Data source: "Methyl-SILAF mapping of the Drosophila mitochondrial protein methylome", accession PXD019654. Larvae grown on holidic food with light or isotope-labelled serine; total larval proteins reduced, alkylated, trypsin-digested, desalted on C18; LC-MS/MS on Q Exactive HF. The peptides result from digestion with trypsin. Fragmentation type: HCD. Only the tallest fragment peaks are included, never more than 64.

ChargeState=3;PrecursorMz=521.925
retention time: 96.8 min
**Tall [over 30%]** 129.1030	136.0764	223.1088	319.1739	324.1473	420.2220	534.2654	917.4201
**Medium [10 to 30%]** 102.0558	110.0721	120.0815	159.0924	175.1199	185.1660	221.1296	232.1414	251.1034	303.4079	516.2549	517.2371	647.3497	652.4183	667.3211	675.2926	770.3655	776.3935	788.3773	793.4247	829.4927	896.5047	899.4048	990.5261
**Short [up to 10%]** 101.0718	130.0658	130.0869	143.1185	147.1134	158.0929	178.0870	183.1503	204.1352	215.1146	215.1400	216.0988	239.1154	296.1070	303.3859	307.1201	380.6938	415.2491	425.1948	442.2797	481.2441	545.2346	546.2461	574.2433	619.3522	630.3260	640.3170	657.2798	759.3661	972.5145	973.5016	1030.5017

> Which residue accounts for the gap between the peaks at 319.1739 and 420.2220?
gap=101.0481; residue=threonine (T); residue mass=101.0477

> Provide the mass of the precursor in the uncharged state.
Mass (neutral) 1562.753 Da, computed as (m/z − 1.00728) × 3.

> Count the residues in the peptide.
Residues: 13.

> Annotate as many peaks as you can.
175.1199 -> y(1) +R, 232.1414 -> y(2) +G, 319.1739 -> y(3) +S, 420.2220 -> y(4) +T, 534.2654 -> y(5) +N, 647.3497 -> y(6) +I, 776.3935 -> y(7) +E, 990.5261 -> y(9) +TL, 251.1034 -> b(2) +SY, 574.2433 -> b(4) +WH, 675.2926 -> b(5) +T, 788.3773 -> b(6) +L, 917.4201 -> b(7) +E, 1030.5017 -> b(8) +I, 158.0929 -> y(1)-NH3, 215.1146 -> y(2)-NH3, 517.2371 -> y(5)-NH3, 630.3260 -> y(6)-NH3, 759.3661 -> y(7)-NH3, 972.5145 -> y(9)-H2O, 973.5016 -> y(9)-NH3, 657.2798 -> b(5)-H2O, 770.3655 -> b(6)-H2O, 899.4048 -> b(7)-H2O, 223.1088 -> a(2), 546.2461 -> a(4), 516.2549 -> precursor-NH3^3, 215.1400 -> int. TL, 216.0988 -> int. NT, 239.1154 -> int. HT, 324.1473 -> int. WH, 425.1948 -> int. WHT, 481.2441 -> int. HTLE, 102.0558 -> imm E, 110.0721 -> imm H, 136.0764 -> imm Y, 159.0924 -> imm W

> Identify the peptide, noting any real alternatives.
SYWHTLEINTSGR [0.99]

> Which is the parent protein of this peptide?
Large ribosomal subunit protein uL18m (mRpL18, Q9XY36), residues 58 to 70.

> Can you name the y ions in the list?
y1, y2, y3, y4, y5, y6, y7 and y9.

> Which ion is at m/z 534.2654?
m/z 534.2654 = y(5); the last 5 residues (NTSGR), charge 1+.